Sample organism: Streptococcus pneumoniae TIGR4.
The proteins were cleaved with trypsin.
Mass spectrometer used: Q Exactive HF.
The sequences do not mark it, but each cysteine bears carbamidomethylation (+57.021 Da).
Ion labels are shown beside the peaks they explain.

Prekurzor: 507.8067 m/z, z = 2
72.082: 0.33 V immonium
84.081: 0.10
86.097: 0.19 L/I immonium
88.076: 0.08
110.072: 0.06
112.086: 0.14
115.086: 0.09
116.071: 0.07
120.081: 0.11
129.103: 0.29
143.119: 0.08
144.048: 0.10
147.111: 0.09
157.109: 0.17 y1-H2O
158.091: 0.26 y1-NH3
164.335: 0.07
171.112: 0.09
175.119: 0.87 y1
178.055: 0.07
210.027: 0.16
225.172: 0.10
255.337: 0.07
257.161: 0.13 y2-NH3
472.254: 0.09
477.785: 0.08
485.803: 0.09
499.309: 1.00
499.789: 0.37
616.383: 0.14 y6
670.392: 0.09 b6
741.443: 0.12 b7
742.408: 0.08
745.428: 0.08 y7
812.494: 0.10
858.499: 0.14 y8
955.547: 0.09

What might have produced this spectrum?
- RIEGITAVR	firm, 99%

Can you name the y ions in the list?
y1, y6, y7 and y8.

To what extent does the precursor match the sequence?
m/z (calc) = 507.8064; error = +0.7 ppm.

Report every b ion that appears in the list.
b6 and b7.